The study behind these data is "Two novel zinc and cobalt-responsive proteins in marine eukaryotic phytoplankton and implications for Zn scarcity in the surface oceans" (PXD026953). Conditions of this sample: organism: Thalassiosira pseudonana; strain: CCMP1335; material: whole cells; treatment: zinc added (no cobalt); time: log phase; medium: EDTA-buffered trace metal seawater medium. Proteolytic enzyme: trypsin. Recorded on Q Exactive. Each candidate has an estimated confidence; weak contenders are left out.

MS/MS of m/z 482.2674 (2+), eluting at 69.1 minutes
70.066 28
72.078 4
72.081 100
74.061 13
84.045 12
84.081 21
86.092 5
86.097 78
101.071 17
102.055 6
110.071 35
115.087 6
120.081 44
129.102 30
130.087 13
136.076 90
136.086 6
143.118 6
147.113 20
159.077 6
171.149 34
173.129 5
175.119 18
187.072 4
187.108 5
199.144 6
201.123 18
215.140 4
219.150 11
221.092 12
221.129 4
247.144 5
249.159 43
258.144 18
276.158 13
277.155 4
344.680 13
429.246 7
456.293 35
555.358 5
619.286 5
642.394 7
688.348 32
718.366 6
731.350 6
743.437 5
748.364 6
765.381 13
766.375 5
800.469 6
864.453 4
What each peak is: y(1) +R at 175.119, y(4) +PLA at 456.293, y(5) +V at 555.358, y(6) +S at 642.394, y(7) +T at 743.437, y(8) +G at 800.469, b(2) +YG at 221.092, b(7) at 718.366, int. GT at 159.077, int. SV at 187.108, imm(P) at 70.066, imm(V) at 72.081, imm(T) at 74.061, imm(L/I) at 86.097, imm(Y) at 136.076
Matches:
* YGTSVPLAR (0.99)
Mods: none; Calculated mass: 962.5185 Da; Precursor mass error: +1.8 ppm; Backbone bonds with an ion: 7 of 8; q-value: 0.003; Neutral mass: 962.520 Da; Residues the ladder does not order: P6-L7